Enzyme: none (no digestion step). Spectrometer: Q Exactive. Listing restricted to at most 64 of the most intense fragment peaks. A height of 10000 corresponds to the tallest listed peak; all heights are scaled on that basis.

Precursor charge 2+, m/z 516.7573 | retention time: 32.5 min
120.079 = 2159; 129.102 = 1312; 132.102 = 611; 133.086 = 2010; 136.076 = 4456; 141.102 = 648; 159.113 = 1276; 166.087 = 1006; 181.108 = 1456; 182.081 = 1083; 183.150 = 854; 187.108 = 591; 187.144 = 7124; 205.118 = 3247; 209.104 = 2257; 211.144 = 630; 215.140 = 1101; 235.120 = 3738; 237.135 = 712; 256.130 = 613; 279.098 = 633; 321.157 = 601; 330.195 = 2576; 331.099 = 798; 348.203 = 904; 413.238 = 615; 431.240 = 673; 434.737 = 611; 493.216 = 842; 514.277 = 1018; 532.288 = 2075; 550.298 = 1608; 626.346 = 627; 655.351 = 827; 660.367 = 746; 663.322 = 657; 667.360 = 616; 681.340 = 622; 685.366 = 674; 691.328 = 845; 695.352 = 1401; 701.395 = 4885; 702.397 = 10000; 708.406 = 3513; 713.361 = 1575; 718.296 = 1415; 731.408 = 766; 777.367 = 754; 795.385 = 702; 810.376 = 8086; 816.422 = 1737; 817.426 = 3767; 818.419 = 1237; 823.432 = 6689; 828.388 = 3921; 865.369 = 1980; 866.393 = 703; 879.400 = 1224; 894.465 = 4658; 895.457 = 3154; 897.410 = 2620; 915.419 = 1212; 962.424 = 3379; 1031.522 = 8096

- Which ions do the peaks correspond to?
  y2 +SV 205.118, b2 +HP 235.120, b3 +I 348.203, b5 +TT 550.298, b6 +Y 713.361, b7 +D 828.388, b8 +S 915.419, y2-H2O 187.108, b3-H2O 330.195, b4-H2O 431.240, b5-H2O 532.288, b6-H2O 695.352, b7-H2O 810.376, b8-H2O 897.410, a6 685.366, int PITT 413.238, int PITTYD 691.328, imm. Y 136.076

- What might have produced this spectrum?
  HPITTYDSV
Match confidence: very strong

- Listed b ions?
  b2, b3, b5, b6, b7 and b8.